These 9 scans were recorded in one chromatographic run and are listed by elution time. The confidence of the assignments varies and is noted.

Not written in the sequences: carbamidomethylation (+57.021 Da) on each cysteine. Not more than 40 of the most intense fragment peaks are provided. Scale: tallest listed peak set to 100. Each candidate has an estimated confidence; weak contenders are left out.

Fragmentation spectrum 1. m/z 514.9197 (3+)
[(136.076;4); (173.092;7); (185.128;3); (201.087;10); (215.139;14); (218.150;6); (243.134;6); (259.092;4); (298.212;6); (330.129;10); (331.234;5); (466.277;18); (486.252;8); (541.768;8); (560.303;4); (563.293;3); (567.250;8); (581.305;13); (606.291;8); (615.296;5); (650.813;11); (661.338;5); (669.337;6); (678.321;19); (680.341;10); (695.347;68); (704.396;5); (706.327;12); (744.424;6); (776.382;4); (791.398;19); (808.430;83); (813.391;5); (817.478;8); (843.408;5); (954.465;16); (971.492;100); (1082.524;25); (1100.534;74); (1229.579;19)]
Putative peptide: LEAEEYLNDRYK
Posterior probability: 0.99
Lower-ranked matches: none close
Cleavages seen: 8 of 11 | Protein match: Aconitase/3-isopropylmalate dehydratase large subunit alpha/beta/alpha domain-containing protein (PPAR00522_LOCUS18566, A0A7S0YM73) | Measured neutral mass: 1541.737 Da
Ion assignments:
- y7, 971.49
- y6, 808.43
- y8, 1100.53
- y5, 695.35
- y8-H2O, 1082.52
- y9, 1229.58
- y6-NH3, 791.40
- y5-NH3, 678.32
- y3, 466.28
- y7-NH3, 954.47
- a2, 215.14
- y4, 581.31
- y11-H2O^2, 706.33
- y10^2, 650.81
- int EAE, 330.13
- int EA, 201.09
- y9-H2O^2, 606.29
- y8-H2O^2, 541.77
- y7^2, 486.25
- int EA-CO, 173.09
- b2, 243.13
- y9^2, 615.30
- immonium Y, 136.08
- int EE, 259.09
- y4-H2O, 563.29

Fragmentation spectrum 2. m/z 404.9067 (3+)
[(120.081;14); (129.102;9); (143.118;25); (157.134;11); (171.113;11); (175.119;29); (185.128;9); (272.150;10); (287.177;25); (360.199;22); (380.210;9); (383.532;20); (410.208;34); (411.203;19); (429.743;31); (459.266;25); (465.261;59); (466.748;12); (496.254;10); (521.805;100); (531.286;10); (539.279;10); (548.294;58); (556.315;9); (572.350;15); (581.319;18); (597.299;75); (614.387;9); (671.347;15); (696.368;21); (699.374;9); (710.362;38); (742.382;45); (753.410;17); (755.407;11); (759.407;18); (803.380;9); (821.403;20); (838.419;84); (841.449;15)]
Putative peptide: LGLGLKFYSSK
Posterior probability: 0.90
Lower-ranked matches: none close
Cleavages seen: 3 of 10 | Protein match: Uncharacterized protein (PPAR00522_LOCUS6129, A0A7S0YCZ5) | Measured neutral mass: 1211.698 Da
Ion assignments:
- y9^2, 521.81
- y8^2, 465.26
- y6-NH3, 742.38
- a2, 143.12
- y6, 759.41
- immonium F, 120.08
- b2, 171.11
- y1-H2O, 129.10
- y6^2, 380.21

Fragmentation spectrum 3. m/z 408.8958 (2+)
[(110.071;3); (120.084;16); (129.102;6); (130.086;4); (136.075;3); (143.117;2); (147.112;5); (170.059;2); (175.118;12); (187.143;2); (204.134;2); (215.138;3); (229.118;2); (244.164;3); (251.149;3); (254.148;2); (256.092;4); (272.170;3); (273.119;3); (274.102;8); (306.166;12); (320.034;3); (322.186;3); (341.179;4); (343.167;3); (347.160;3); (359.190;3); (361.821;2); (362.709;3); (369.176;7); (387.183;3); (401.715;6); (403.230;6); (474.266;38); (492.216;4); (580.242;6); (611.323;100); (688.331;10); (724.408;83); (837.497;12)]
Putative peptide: no reliable match
Measured neutral mass: 815.777 Da

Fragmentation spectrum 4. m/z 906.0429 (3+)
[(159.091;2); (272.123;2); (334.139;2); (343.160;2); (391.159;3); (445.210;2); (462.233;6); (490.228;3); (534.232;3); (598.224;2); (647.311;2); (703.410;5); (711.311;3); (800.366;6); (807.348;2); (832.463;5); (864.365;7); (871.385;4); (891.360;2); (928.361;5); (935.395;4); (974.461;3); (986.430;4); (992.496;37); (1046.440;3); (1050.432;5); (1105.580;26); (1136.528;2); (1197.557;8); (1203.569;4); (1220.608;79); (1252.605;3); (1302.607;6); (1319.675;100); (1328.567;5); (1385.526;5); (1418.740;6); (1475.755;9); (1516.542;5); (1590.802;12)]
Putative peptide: LDWAANLSHQMGYDDAGCIEM[Oxidation]M[Oxidation]R
Posterior probability: 0.60
Lower-ranked matches: something unlisted 0.40
Measured neutral mass: 2715.107 Da
Ion assignments:
- y7-CH4SO, 864.37
- y7, 928.36
- y9-CH4SO, 1050.43
- y5, 711.31
- y4-CH4SO, 534.23
- y6-CH4SO, 807.35
- b10, 1136.53
- immonium W, 159.09
- y4, 598.22
Further peaks fit a co-eluting peptide: FADGVVDICQSNTILR/2 at m/z 904.45, with b3 334.14, b4 391.16, b5 490.23, y6 703.41

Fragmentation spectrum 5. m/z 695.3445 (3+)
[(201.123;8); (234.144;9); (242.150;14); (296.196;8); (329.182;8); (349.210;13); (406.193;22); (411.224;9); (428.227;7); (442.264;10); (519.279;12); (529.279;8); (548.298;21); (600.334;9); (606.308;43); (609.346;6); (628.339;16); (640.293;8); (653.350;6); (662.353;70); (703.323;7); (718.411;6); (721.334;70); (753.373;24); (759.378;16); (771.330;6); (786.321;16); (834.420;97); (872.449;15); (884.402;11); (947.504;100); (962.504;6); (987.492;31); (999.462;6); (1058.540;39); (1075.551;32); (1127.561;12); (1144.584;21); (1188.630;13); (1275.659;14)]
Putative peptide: IPVDVNDMNVDLMSISGHK
Posterior probability: 0.90
Lower-ranked matches: none close
Cleavages seen: 7 of 18 | Protein match: cysteine desulfurase (PPAR00522_LOCUS11277, A0A6U0VN47) | Measured neutral mass: 2083.012 Da
Ion assignments:
- y9, 987.49
- b7, 753.37
- y6, 628.34
- y7, 759.38
- y8, 872.45
- b8, 884.40
- y4, 428.23

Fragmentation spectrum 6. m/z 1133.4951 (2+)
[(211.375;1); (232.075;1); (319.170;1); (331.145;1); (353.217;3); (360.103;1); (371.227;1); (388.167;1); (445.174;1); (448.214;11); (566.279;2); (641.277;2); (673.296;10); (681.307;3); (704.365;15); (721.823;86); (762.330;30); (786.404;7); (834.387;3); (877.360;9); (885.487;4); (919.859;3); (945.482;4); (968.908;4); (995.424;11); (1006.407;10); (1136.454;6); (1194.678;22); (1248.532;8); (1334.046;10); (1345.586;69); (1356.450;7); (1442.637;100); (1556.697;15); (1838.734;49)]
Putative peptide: unassigned
Measured neutral mass: 2264.976 Da

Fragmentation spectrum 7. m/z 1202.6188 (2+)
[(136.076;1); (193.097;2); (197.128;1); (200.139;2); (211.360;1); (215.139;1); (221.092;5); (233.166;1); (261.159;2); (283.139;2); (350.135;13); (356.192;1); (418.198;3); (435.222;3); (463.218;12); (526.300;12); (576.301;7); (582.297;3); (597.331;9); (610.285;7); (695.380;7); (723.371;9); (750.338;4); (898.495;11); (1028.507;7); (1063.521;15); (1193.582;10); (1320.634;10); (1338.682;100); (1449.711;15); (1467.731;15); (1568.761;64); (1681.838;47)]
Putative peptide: GYEILFLTEPVDESTIAHLEK
Posterior probability: 0.99
Lower-ranked matches: none close
Cleavages seen: 11 of 20 | Protein match: Heat shock protein 90 (PPAR00522_LOCUS21961, A0A7S0YTP6) | Measured neutral mass: 2403.223 Da
Ion assignments:
- y12, 1338.68
- y14, 1568.76
- y15, 1681.84
- y13-H2O, 1449.71
- y13, 1467.73
- b3, 350.14
- b4, 463.22
- y4, 526.30
- y8, 898.50
- y5, 597.33
- b6, 723.37
- b5, 576.30
- b2, 221.09
- a4, 435.22
- int LF, 261.16
- a2, 193.10
- int LF-CO, 233.17
- int LT, 215.14
- int PV, 197.13
- immonium Y, 136.08

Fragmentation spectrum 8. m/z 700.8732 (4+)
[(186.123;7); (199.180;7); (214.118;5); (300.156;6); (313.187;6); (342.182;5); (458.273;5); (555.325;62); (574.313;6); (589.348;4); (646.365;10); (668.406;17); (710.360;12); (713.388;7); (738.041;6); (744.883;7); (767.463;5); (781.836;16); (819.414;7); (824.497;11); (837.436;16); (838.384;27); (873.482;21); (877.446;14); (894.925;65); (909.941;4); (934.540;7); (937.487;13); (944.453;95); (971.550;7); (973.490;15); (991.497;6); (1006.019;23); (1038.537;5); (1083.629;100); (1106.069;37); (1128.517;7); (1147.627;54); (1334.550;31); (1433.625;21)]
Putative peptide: ILDAISLEKDVDGFHPLNLGFLAM[Oxidation]R
Posterior probability: 0.60
Lower-ranked matches: something unlisted 0.40
Measured neutral mass: 2799.464 Da
Ion assignments:
- y10-CH4SO, 1083.63
- y10, 1147.63
- y8-CH4SO, 873.48
- y17^2, 973.49
- y8, 937.49
- y6, 710.36
- y6-CH4SO, 646.37
- a2, 199.18
- y13^2, 744.88
- y10^2, 574.31

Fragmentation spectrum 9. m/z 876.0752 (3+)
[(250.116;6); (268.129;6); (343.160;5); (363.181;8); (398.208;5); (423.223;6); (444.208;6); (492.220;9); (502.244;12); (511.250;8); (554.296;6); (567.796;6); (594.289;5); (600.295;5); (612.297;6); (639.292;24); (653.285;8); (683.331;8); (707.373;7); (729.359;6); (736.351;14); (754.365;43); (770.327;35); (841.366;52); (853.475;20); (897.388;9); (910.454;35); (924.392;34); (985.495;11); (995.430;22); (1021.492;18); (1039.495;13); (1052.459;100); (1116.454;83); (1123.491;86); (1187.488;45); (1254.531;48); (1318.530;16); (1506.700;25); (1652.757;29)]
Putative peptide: no confident match
Measured neutral mass: 2625.204 Da

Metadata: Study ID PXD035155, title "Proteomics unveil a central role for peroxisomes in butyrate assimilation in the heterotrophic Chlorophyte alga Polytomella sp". The sample was sourced from Polytomella sp. SAG 198.80. Experimental condition: strain: SAG 198.80; material: cells; medium: HBP medium with butyrate (1 gC/L); time: exponential growth phase. The protease used was trypsin. Spectra from Q Exactive HF.